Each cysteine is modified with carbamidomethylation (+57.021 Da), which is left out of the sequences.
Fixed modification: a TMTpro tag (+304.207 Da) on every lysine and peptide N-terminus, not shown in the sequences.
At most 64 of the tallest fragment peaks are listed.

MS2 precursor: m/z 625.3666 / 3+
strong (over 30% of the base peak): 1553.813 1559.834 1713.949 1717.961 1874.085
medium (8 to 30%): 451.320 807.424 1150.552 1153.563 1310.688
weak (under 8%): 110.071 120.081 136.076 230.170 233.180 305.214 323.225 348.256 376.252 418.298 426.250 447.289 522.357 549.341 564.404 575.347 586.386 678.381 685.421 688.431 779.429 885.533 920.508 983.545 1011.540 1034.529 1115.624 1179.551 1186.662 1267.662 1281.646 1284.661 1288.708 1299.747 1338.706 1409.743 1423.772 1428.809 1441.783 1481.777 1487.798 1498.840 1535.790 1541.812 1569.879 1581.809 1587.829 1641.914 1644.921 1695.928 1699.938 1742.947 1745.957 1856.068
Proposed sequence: AAQLATEIADIK with a sodium ion in place of a proton (+21.982 Da) (unlocalised)
P(correct): 0.40
Not ruled out: other 0.60
Interpreted peaks: whole tag 305.214, a1 348.256, b1 376.252, b2 447.289, y1 451.320, y2 564.404, b3 575.347, b4 688.431, a7 983.545, b7 1011.540, y7 1115.624, y8 1186.662, y9 1299.747, b10 1310.688, b11 1423.772, y11 1498.840, precursor 1874.085

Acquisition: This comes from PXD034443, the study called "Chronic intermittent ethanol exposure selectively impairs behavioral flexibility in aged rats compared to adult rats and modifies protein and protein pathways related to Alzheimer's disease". Taxon: Rattus norvegicus. Sample conditions: material: hippocampus; time: aged (70 weeks old at start); tmt mix: ethanol gavage and water gavage rats; fraction: 2. Digestion enzyme: trypsin. The data come from Q Exactive HF.